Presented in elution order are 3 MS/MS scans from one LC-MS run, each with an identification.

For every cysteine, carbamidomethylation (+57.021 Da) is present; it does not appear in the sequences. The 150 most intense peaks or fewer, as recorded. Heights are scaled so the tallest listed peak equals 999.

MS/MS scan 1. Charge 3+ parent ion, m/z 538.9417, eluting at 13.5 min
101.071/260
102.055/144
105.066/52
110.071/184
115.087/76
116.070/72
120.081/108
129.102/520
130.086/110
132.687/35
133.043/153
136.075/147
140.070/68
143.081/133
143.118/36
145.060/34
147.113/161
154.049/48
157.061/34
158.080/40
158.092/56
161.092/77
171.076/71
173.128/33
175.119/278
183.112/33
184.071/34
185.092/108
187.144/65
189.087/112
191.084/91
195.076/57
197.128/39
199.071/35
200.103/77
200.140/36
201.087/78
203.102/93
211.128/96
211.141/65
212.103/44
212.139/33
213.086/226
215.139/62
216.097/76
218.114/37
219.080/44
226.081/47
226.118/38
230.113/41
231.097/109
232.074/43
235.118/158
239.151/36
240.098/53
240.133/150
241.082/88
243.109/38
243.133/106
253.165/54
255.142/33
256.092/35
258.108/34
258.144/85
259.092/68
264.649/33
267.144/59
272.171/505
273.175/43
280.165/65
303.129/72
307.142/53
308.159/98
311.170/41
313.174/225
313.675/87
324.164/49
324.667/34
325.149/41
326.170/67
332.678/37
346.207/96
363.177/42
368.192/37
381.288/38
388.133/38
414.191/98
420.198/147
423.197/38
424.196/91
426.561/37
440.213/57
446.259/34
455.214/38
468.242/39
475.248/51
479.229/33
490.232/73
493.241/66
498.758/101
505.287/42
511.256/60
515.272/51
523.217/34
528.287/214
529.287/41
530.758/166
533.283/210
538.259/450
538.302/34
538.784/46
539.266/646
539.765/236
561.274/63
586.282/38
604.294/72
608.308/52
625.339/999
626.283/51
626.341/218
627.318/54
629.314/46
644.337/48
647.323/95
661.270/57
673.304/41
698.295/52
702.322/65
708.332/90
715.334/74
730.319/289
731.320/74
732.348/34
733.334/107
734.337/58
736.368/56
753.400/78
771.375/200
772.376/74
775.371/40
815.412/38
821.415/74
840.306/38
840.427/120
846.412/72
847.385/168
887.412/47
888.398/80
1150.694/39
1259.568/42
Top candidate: HPGAGINQSQPPQQR
Assignment confidence: high
Chemical formula: C67H107N25O22; Theoretical neutral mass: 1613.8023 Da
Fragment matches: immonium Q (101.07) | immonium H (110.07) | y1-17 (158.09) | y1 (175.12) | int(PGA) (226.12) | b2 (235.12) | y4(2+) (264.65) | b6(2+) (267.14) | y5(2+) (313.17) | y5(2+) 13C (313.68) | b7(2+) (324.16) | b7(2+) 13C (324.67) | b4 (363.18) | b5 (420.20) | b9-17(2+) (423.20) | a6 (505.29) | y4-17 (511.26) | b6-18 (515.27) | y4 (528.29) | y4 13C (529.29) | b6 (533.28) | y5-17 (608.31) | y5 (625.34) | y5 13C (626.34) | b7-18 (629.31) | b7 (647.32) | y6-17 (736.37) | y6 (753.40) | y7 (840.43)

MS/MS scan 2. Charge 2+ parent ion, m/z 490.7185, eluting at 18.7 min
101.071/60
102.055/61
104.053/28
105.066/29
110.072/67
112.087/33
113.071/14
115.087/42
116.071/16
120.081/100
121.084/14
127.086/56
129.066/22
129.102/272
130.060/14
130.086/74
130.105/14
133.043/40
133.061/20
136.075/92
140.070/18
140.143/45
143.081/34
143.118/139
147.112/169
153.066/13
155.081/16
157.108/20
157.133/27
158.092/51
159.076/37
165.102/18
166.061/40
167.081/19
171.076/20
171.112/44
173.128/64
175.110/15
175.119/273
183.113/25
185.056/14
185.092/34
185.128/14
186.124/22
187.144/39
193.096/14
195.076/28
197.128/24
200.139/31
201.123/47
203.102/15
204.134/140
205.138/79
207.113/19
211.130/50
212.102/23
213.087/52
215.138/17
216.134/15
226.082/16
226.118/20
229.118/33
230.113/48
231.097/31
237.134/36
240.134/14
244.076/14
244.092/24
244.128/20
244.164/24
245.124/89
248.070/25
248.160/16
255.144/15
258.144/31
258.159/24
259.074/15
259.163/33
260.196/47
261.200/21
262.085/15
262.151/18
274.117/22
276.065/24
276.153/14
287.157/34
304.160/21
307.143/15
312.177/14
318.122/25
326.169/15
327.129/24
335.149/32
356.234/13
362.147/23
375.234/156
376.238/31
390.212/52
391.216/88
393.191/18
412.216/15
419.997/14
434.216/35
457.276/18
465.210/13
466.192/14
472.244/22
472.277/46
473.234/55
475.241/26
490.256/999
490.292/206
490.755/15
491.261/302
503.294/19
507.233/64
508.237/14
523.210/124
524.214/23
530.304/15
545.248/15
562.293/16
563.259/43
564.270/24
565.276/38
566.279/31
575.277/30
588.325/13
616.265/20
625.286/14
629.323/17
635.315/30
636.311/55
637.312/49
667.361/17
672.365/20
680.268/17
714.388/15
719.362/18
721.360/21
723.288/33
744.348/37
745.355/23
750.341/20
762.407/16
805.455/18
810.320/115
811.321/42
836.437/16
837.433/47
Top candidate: GLSCEVCR
Assignment confidence: high
Chemical formula: C37H65N13O14S2; Theoretical neutral mass: 979.4215 Da
Fragment matches: immonium E (102.06) | immonium R-17 (112.09) | immonium C(cam) (133.04) | a2 (143.12) | y1-18 (157.11) | y1-17 (158.09) | b2 (171.11) | y1 (175.12) | b3-18 (240.13) | b3 (258.14) | y2-17 (318.12) | y2 (335.15) | y5(2+) (362.15) | y3 (434.22) | y4-18 (545.25) | y4 (563.26) | y5 (723.29) | y6 (810.32) | y6 13C (811.32)

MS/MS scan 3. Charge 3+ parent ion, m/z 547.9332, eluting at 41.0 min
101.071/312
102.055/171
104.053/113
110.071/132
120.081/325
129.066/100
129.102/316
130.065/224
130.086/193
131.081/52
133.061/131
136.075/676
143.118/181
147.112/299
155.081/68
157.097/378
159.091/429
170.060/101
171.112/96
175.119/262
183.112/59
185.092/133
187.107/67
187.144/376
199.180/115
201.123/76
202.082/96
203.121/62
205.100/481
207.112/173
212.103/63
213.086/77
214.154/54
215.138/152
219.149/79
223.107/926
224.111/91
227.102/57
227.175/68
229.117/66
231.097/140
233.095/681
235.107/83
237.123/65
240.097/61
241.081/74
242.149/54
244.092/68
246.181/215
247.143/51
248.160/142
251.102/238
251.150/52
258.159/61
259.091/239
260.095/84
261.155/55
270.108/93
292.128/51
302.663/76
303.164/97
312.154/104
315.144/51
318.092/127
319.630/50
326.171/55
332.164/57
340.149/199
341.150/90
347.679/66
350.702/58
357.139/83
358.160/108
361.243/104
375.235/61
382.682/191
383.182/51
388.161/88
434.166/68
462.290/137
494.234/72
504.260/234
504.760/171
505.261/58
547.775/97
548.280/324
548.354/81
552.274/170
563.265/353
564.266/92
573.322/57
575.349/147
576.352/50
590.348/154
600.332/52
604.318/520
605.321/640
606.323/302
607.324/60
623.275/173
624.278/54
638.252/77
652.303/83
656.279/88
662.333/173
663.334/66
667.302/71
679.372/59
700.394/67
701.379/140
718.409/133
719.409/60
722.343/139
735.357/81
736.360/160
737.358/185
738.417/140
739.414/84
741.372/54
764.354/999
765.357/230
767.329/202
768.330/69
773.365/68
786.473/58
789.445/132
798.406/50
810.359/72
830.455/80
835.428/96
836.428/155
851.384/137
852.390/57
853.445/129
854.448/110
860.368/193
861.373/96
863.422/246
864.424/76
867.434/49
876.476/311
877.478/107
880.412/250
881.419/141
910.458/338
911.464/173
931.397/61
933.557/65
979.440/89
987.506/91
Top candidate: SYSNWQSAQQTLTK
Assignment confidence: high
Chemical formula: C71H108N20O25; Theoretical neutral mass: 1640.7794 Da
Fragment matches: immonium Q (101.07) | y1-18 (129.10) | y1-17 (130.09) | immonium Y (136.08) | y1 (147.11) | immonium W (159.09) | a2 (223.11) | a2 13C (224.11) | b2-18 (233.10) | y2 (248.16) | b2 (251.10) | y6-18(2+) (350.70) | y3 (361.24) | int(SNW) (388.16) | b4-18 (434.17) | y4 (462.29) | y5-17 (573.32) | y5 (590.35) | b5 (638.25) | y6-18 (700.39) | y6-17 (701.38) | y6 (718.41) | y6 13C (719.41) | y7 (789.45) | y8 (876.48) | y8 13C (877.48) | y9-17 (987.51)

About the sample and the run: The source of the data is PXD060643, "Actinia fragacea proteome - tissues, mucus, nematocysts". The sample comes from Actinia fragacea. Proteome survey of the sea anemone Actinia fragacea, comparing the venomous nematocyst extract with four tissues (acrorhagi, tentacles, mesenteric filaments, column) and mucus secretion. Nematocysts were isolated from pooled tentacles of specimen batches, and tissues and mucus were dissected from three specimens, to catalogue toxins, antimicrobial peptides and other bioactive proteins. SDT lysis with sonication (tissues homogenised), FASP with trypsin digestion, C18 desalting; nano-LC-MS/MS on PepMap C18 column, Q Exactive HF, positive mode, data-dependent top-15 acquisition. Conditions of this sample: material: nematocysts; extract: SDT buffer protein extract, trypsin digest. The proteins were cleaved with trypsin. Note that the instrument was Q Exactive HF.